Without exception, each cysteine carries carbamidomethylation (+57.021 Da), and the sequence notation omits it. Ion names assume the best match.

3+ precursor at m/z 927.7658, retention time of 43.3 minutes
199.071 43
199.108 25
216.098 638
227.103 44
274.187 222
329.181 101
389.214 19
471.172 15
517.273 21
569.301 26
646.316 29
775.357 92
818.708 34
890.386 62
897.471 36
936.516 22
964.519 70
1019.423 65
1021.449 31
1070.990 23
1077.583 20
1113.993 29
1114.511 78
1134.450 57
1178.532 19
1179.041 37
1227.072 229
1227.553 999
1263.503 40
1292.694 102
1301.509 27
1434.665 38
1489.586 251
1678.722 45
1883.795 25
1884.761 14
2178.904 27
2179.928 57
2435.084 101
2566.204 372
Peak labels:
274.187 → y2 +VR
389.214 → y3 +D
517.273 → y4 +Q
646.316 → y5 +E
775.357 → y6 +E
890.386 → y7 +D
1019.423 → y8 +E
1134.450 → y9 +D
1263.503 → y10 +E
1489.586 → y12 +PE
1178.532 → y21++
2566.204 → y23 +LP
216.098 → b2 +SQ
329.181 → b3 +L
897.471 → b8
1292.694 → b13
2435.084 → y22-H2O
199.071 → b2-NH3
199.108 → int(PE-CO)
227.103 → int(PE)
471.172 → int(PEED)
569.301 → int(PESVR)
1179.041 → y21++ M+1
Likeliest peptide: SQLPESVRPGLGAPEEDEDEEQDVR [99%]
Formula: C114H181N33O48
Intensity explained: 58%
Bonds covered: 14 of 24
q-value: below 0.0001
Protein match: Histone acetyltransferase type B catalytic subunit (SMACR_08892, A0A8S9A613)
Position in protein: 359-383
Species: Sordaria macrospora
Order not shown by the fragments: S1-Q2, E5-R8, P9-A13, P14-E15, V24-R25

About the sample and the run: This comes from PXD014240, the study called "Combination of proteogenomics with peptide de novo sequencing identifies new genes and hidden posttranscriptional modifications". The origin of the sample is Sordaria macrospora. Sample details: strain: R19027 (wild type); genotype: wild type; genome: PRJNA391581; material: mycelium; time: 7 days; medium: BMM liquid medium; method: trypsin digestion, pH 8. The digesting enzyme was trypsin.